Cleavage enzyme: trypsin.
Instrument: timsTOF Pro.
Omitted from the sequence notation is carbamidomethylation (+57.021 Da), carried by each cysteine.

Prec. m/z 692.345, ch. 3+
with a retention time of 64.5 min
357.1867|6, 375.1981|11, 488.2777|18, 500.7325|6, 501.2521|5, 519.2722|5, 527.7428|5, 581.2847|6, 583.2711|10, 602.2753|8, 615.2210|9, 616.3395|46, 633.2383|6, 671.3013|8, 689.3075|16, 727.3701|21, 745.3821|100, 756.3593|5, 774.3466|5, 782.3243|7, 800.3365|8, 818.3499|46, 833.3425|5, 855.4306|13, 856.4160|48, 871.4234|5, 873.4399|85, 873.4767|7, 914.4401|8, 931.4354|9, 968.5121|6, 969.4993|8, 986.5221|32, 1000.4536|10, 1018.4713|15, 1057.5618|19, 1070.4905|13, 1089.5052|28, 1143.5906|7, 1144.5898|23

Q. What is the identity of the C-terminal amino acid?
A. Arginine, symbol R.

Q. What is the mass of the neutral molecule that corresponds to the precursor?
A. Take the m/z, subtract 1.00728, multiply what remains by 3, and you get 2074.013 Da.

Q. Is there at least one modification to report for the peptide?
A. No.

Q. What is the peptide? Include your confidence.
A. GKDETASEISALQEQLEAR
Assignment confidence: 99%

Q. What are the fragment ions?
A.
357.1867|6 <y3-H2O>, 375.1981|11 <y3>, 488.2777|18 <y4>, 500.7325|6 <b10-H2O++>, 501.2521|5 <n/a>, 519.2722|5 <n/a>, 527.7428|5 <n/a>, 581.2847|6 <n/a>, 583.2711|10 <n/a>, 602.2753|8 <b6>, 615.2210|9 <n/a>, 616.3395|46 <y5>, 633.2383|6 <n/a>, 671.3013|8 <b7-H2O>, 689.3075|16 <b7>, 727.3701|21 <y6-H2O>, 745.3821|100 <y6>, 756.3593|5 <n/a>, 774.3466|5 <n/a>, 782.3243|7 <n/a>, 800.3365|8 <b8-H2O>, 818.3499|46 <b8>, 833.3425|5 <n/a>, 855.4306|13 <y7-H2O>, 856.4160|48 <y7-NH3>, 871.4234|5 <n/a>, 873.4399|85 <y7>, 873.4767|7 <n/a>, 914.4401|8 <n/a>, 931.4354|9 <b9>, 968.5121|6 <y8-H2O>, 969.4993|8 <y8-NH3>, 986.5221|32 <y8>, 1000.4536|10 <b10-H2O>, 1018.4713|15 <b10>, 1057.5618|19 <y9>, 1070.4905|13 <n/a>, 1089.5052|28 <b11>, 1143.5906|7 <n/a>, 1144.5898|23 <y10>

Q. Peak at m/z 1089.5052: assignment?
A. Ion b11 is the peak at m/z 1089.5052: the first 11 residues (GKDETASEISA), charge 1+.

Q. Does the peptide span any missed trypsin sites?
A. Missed cleavage count: 1; located after K2.

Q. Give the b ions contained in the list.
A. b6, b7, b8, b9, b10 and b11.

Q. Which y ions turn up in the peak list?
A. y3, y4, y5, y6, y7, y8, y9 and y10.